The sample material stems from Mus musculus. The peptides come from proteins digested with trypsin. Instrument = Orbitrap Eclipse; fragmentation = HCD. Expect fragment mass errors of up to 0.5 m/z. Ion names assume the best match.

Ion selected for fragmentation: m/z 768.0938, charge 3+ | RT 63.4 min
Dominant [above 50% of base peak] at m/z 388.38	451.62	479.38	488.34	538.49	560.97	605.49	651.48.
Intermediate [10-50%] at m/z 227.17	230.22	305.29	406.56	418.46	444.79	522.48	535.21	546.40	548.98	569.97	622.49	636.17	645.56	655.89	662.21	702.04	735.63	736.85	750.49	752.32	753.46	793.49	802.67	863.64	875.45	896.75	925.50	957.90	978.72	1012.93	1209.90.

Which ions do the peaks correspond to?
451.62  y1
538.49  y2
651.48  y3
750.49  y4
388.38  b4++
444.79  b5++
488.34  b6++
569.97  b7++
1209.90  b8
605.49  b8++
662.21  b9++
560.97  b7-H2O++

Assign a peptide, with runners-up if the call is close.
[+304.2071]-HSMDLSYALETVLSK[+304.2071] (99%)

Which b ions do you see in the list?
b4, b5, b6, b7, b8 and b9.

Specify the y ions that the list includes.
y1, y2, y3 and y4.

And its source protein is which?
Protein AAR2 homolog (Aar2, Q9D2V5), residues 228 to 242.

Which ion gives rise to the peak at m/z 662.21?
You are looking at b9++ at m/z 662.21, which corresponds to the first 9 residues (HSMDLSYAL), charge 2+.